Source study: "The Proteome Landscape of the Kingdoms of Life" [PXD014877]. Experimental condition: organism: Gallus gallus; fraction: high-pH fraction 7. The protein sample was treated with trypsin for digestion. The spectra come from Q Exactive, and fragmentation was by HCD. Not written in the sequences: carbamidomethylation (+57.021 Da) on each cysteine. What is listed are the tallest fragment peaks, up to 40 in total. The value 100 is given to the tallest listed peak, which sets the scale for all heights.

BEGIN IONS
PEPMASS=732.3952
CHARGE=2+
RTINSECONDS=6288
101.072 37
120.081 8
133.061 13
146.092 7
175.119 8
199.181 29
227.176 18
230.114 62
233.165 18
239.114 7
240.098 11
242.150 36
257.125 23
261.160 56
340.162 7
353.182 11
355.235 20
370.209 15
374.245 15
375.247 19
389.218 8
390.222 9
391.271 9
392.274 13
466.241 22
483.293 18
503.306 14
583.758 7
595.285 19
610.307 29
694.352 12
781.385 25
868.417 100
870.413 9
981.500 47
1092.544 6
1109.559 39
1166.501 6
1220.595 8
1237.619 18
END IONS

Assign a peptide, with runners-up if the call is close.
ILQQISSVEGAYR
Chance of being right: 99%

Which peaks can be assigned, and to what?
y(1)	175.12
y(4)	466.24
y(5)	595.29
y(6)	694.35
y(7)	781.39
y(8)	868.42
y(9)	981.50
y(10)	1109.56
y(11)	1237.62
b(2)	227.18
b(3)	355.24
b(4)	483.29
y(11)-NH3	1220.60
y(11)-H2O(2+)	610.31
a(2)	199.18
int. LQ	242.15
int. QQ	257.13
int. LQQ	370.21
immonium Q	101.07